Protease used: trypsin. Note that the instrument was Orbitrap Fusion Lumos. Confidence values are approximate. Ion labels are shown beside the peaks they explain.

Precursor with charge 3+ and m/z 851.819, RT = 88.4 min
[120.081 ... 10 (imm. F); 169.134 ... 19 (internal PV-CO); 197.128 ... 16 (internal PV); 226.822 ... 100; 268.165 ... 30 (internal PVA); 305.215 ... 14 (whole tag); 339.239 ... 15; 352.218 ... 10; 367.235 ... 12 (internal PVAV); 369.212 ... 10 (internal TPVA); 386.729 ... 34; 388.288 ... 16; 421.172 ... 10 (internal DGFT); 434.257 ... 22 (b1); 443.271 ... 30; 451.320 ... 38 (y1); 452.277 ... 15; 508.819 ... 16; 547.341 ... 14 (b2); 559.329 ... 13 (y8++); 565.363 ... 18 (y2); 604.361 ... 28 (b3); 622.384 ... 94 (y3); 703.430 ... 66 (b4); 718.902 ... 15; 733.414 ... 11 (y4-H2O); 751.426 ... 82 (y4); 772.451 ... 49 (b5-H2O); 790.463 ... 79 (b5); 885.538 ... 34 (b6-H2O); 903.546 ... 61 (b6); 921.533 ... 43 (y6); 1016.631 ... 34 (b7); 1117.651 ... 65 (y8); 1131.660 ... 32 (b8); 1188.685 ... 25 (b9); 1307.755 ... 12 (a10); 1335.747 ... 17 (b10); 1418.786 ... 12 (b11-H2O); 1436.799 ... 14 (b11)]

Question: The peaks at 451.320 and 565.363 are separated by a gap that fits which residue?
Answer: The gap is 114.043, which matches asparagine (N), residue mass 114.043.

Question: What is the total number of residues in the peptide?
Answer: 19 residues in total.

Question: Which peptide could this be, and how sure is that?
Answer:
  (+304.21)-ELGVSIIDGFTPVAVEGNK(+304.21): firm, 99%

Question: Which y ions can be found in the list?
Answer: y1, y2, y3, y4, y6 and y8.

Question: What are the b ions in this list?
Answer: b1, b2, b3, b4, b5, b6, b7, b8, b9, b10 and b11.

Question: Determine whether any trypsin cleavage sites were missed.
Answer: No, none.

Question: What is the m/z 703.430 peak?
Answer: m/z 703.430: b4, the first 4 residues (ELGV), charge 1+.